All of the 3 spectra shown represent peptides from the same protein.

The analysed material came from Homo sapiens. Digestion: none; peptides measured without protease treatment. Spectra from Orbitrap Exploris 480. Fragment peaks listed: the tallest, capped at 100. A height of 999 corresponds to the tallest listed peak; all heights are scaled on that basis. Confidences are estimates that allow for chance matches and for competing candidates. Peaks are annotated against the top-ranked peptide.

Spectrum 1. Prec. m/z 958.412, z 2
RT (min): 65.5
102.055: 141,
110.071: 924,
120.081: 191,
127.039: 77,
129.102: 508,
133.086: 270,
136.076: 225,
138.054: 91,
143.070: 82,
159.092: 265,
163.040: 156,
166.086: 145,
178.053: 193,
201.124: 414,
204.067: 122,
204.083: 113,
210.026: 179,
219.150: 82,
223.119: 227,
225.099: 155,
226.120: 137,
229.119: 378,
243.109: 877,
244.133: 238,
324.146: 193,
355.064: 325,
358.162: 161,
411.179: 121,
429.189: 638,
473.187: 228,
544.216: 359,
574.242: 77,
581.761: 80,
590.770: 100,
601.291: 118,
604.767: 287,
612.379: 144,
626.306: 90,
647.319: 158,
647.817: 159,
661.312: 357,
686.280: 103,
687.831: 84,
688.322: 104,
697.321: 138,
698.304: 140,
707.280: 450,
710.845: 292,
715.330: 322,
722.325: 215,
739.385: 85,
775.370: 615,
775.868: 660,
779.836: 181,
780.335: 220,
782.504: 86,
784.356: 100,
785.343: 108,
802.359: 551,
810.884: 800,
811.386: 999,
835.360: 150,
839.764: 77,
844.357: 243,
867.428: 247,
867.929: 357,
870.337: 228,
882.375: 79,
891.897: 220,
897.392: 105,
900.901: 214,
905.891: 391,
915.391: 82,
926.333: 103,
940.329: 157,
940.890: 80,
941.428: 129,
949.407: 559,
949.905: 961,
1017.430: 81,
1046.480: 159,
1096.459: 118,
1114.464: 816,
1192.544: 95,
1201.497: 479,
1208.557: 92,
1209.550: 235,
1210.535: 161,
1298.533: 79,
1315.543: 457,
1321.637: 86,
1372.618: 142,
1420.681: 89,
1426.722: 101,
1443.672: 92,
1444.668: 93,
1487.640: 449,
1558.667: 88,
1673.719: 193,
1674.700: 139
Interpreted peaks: {"243.109": "y2", "429.189": "y3", "544.216": "y4", "707.280": "y5", "870.337": "y6", "1114.464": "y8", "1201.497": "y9", "1315.543": "y10", "722.325": "y11 2+", "1558.667": "y12", "779.836": "y12 2+", "844.357": "y13 2+", "900.901": "y14 2+", "229.119": "b2", "358.162": "b3", "473.187": "b4", "601.291": "b5", "715.330": "b6", "802.359": "b7", "1046.480": "b9", "1209.550": "b10", "1372.618": "b11", "1487.640": "b12", "1673.719": "b13", "905.891": "b14 2+", "225.099": "y2-H2O", "411.179": "y3-H2O", "1096.459": "y8-H2O", "835.360": "y13-H2O 2+", "891.897": "y14-H2O 2+", "697.321": "b6-H2O", "698.304": "b6-NH3", "784.356": "b7-H2O", "201.124": "a2", "949.407": "p-H2O 2+", "949.905": "p-NH3 2+", "324.146": "int(WH)", "686.280": "int(PFYYD)", "102.055": "imm. E", "110.071": "imm. H", "120.081": "imm. F", "136.076": "imm. Y", "159.092": "imm. W", "780.335": "y12 2+ 13C"}
Top hit: DLEDKNSPFYYDWHS 0.99

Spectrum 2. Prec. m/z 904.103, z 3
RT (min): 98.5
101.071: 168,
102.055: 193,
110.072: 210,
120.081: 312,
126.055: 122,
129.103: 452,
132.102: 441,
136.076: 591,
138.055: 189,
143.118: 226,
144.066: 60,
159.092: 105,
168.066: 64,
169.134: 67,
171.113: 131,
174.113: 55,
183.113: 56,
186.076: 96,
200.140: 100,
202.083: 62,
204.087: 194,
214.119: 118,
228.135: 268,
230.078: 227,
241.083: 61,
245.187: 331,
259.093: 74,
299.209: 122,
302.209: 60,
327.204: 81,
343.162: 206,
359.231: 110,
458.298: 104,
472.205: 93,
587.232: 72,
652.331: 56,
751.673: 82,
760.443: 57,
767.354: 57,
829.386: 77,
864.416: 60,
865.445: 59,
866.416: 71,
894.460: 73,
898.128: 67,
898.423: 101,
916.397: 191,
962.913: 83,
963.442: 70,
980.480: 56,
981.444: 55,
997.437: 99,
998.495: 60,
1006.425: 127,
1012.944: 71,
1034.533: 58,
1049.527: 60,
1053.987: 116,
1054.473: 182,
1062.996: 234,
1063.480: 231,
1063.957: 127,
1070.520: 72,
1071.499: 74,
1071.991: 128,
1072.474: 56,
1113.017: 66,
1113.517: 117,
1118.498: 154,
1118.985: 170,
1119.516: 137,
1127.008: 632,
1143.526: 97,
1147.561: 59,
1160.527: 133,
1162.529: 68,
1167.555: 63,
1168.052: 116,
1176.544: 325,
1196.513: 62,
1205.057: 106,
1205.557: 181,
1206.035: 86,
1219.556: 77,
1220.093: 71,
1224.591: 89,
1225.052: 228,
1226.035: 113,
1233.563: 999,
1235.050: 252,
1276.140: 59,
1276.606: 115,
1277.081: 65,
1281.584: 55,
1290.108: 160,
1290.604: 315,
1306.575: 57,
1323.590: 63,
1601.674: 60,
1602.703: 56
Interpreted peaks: {"132.102": "y1", "245.187": "y2", "302.209": "y3", "359.231": "y4", "458.298": "y5", "998.495": "y17 2+", "230.078": "b2", "343.162": "b3", "472.205": "b4", "587.232": "b5", "916.397": "b8", "1160.527": "b10", "1323.590": "b11", "1601.674": "b13", "962.913": "b15 2+", "1006.425": "b16 2+", "1127.008": "b18 2+", "1176.544": "b19 2+", "1205.057": "b20 2+", "1233.563": "b21 2+", "1290.108": "b22 2+", "1306.575": "b11-NH3", "997.437": "b16-H2O 2+", "1118.498": "b18-NH3 2+", "1225.052": "b21-NH3 2+", "1281.584": "b22-NH3 2+", "202.083": "a2", "898.423": "p-NH3 3+", "143.118": "int(GL-CO)", "171.113": "int(GL)", "200.140": "int(QV-CO)", "214.119": "int(VGG)", "228.135": "int(QV)", "327.204": "int(VGGL)", "101.071": "imm. Q", "102.055": "imm. E", "110.072": "imm. H", "120.081": "imm. F", "136.076": "imm. Y", "159.092": "imm. W", "1205.557": "b20 2+ 13C", "1290.604": "b22 2+ 13C"}
Top hit: NDLEDKNSPFYYDWHSLQVGGLI 0.99

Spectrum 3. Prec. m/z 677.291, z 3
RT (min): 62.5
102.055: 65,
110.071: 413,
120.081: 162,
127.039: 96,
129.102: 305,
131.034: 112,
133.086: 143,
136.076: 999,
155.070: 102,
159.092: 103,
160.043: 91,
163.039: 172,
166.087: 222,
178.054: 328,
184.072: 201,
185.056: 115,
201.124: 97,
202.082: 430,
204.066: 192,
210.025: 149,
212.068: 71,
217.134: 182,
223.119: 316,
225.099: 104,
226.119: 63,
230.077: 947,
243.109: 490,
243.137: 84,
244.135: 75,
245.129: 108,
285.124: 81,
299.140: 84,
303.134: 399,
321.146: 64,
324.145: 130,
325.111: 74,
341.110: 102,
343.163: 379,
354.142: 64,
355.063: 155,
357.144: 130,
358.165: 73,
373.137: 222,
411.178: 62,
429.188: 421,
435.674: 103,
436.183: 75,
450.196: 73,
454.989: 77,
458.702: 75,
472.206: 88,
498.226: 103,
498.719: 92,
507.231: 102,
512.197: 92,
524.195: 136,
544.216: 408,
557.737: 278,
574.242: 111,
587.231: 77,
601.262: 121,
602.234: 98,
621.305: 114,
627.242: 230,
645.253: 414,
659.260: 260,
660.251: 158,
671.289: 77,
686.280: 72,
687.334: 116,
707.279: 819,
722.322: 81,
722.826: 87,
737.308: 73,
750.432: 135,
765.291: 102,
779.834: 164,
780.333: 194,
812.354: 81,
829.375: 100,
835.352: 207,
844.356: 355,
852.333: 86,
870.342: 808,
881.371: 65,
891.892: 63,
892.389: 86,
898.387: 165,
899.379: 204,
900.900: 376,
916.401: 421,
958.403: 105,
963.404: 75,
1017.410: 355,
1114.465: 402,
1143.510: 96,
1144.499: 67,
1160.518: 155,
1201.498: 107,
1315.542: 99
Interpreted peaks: {"243.109": "y2", "429.188": "y3", "544.216": "y4", "707.279": "y5", "354.142": "y5 2+", "870.342": "y6", "435.674": "y6 2+", "1017.410": "y7", "1114.465": "y8", "557.737": "y8 2+", "1201.498": "y9", "1315.542": "y10", "722.322": "y11 2+", "779.834": "y12 2+", "844.356": "y13 2+", "900.900": "y14 2+", "958.403": "y15 2+", "230.077": "b2", "343.163": "b3", "472.206": "b4", "587.231": "b5", "358.165": "b6 2+", "829.375": "b7", "916.401": "b8", "458.702": "b8 2+", "507.231": "b9 2+", "1160.518": "b10", "225.099": "y2-H2O", "411.178": "y3-H2O", "852.333": "y6-H2O", "835.352": "y13-H2O 2+", "891.892": "y14-H2O 2+", "892.389": "y14-NH3 2+", "212.068": "b2-H2O", "898.387": "b8-H2O", "899.379": "b8-NH3", "450.196": "b8-NH3 2+", "498.226": "b9-H2O 2+", "498.719": "b9-NH3 2+", "202.082": "a2", "671.289": "p-H2O 3+", "217.134": "int(PF-CO)", "245.129": "int(PF)", "324.145": "int(WH)", "602.234": "int(YDWH)", "686.280": "int(PFYYD)", "102.055": "imm. E", "110.071": "imm. H", "120.081": "imm. F", "136.076": "imm. Y", "159.092": "imm. W", "722.826": "y11 2+ 13C", "780.333": "y12 2+ 13C"}
Top hit: NDLEDKNSPFYYDWHS 0.99

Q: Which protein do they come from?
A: FXYD domain-containing ion transport regulator 3 (FXYD3, Q14802).

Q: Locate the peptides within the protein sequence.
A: NDLEDKNSPFYYDWHS (21-36), NDLEDKNSPFYYDWHSLQVGGLI (21-43), DLEDKNSPFYYDWHS (22-36).

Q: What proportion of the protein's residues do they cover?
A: 23 of 87 residues covered (26%).